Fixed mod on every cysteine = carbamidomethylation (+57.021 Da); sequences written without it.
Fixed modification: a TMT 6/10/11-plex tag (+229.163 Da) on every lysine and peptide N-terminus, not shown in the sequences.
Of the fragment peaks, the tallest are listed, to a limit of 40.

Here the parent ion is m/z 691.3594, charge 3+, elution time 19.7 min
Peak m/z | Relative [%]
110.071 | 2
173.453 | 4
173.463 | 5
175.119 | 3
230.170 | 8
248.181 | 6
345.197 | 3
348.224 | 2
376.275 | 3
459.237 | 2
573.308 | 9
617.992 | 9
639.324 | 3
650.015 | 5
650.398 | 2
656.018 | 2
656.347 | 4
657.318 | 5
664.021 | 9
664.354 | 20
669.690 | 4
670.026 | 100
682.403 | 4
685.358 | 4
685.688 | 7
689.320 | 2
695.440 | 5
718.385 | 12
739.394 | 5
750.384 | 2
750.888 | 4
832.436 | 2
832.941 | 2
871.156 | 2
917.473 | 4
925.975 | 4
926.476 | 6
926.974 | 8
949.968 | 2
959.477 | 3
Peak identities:
175.119 → y(1)+ +R
695.440 → y(3)+ +KY
348.224 → y(3)++
750.384 → y(10)++
345.197 → b(1)+ +D
573.308 → b(3)+ +ID
689.320 → b(10)++
718.385 → y(10)-CH4SO++
670.026 → p-CH4SO+++
685.358 → p-H2O+++
685.688 → p-NH3+++
110.071 → H immonium
230.170 → cleaved tag
750.888 → y(10)++ isotope
Plausible peptides: {"DIDGHM(ox)VNLDKYR, carrying a sodium ion in place of a proton (+21.982 Da) at an undetermined site": "40%", "another sequence or form": "60%"}
Observed mass: 2071.056 Da

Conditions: Species of origin: Homo sapiens. Sample details: material: sperm from semen; clinical group: normal. Proteolysis was carried out with trypsin. The instrument in this experiment was Orbitrap Fusion; ions were fragmented by HCD.